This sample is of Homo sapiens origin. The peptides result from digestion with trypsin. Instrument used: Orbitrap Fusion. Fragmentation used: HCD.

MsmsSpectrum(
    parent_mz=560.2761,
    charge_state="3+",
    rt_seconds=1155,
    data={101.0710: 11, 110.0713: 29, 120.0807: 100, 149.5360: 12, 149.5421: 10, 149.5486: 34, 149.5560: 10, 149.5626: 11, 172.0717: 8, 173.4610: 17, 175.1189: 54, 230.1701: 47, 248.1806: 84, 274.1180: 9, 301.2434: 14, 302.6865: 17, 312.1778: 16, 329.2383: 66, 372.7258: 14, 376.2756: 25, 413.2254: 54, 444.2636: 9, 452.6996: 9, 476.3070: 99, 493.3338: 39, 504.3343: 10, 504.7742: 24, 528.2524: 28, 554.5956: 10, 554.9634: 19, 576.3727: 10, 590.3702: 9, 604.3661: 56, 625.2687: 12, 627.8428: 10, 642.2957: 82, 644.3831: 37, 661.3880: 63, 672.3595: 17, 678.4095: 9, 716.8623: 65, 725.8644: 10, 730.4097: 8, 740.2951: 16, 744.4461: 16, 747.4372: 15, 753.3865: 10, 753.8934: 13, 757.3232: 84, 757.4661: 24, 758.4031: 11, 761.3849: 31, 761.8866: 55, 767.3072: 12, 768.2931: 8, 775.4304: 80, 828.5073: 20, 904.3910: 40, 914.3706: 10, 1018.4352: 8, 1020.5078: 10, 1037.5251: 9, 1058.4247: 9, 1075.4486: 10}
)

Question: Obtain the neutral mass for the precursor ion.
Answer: 1677.806 Da = 3 × (m/z − 1.00728).

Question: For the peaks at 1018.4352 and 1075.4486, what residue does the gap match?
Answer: With a residue mass of 57.0215, glycine (G) matches the gap of 57.0134.

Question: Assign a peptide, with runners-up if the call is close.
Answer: {"[TMT6plex]-VFQGNFDNDTHR": "high"}

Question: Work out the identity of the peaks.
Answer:
imm. Q	101.0710
imm. H	110.0713
imm. F	120.0807
GN internal	172.0717
y1	175.1189
intact tag	230.1701
a1	301.2434
y2	312.1778
b1	329.2383
y3	413.2254
y7++	452.6996
b2	476.3070
y4	528.2524
prec-NH3+++	554.5956
a3	576.3727
b3	604.3661
y5-NH3	625.2687
y5	642.2957
b4	661.3880
y6-NH3	740.2951
a5	747.4372
y6	757.3232
b5-NH3	758.4031
b5	775.4304
y7	904.3910
y8	1018.4352
b7-NH3	1020.5078
b7	1037.5251
y9-NH3	1058.4247
y9	1075.4486

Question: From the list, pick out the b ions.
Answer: b1, b2, b3, b4, b5 and b7.

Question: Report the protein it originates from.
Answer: EGF-like repeat and discoidin I-like domain-containing protein 3 (EDIL3, O43854), residues 432 to 443.